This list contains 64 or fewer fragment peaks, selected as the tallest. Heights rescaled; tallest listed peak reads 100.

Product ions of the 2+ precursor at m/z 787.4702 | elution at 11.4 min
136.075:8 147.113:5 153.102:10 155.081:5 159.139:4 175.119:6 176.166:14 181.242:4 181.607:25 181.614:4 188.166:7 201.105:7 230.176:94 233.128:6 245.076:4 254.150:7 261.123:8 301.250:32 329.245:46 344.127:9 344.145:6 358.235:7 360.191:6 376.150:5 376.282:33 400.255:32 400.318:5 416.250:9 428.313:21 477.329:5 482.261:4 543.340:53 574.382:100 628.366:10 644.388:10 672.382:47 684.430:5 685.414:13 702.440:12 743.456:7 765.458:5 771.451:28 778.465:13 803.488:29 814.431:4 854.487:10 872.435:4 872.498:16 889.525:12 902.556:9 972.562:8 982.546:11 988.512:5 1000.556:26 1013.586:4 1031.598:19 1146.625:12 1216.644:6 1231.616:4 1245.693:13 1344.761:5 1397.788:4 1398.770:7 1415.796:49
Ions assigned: y3 (574.38), b3 (543.34), b4 (672.38), b1 (329.25), y1 (376.28), a1 (301.25), y5 (803.49), b5 (771.45), b7 (1000.56), b2 (428.31), y7 (1031.60), b6 (872.50), y9 (1245.69), y4-NH3 (685.41), prec-H2O^2 (778.47), y4 (702.44), y8 (1146.63), b7-H2O (982.55), a4 (644.39), b6-H2O (854.49), y6 (902.56), a7 (972.56), a5 (743.46), internal VDE (344.15), y4-H2O (684.43), y2 (477.33), a2 (400.32), y7-H2O (1013.59), internal DE (245.08)
Proposed peptide: [TMT6plex]-VVDEVTQPTK[TMT6plex] (0.99)
Modifications: a TMT 6/10/11-plex tag on the N-terminus and a TMT 6/10/11-plex tag on K10 | Monoisotopic mass: 1572.9129 Da | Mass error: +8.2 ppm | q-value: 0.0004 | Protein match: Transcription termination/antitermination protein NusA (nusA, P0AFF8) | Residues: 64-73 | Peptide ends: one end was not made by the enzyme

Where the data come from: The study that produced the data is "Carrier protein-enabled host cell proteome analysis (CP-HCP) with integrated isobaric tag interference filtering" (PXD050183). The sample originates from Escherichia coli. The sample: strain: DH5-alpha; material: cell lysate digest; medium: LB broth. Cleavage enzyme: trypsin. Fragmentation by HCD; spectra measured on Orbitrap Fusion.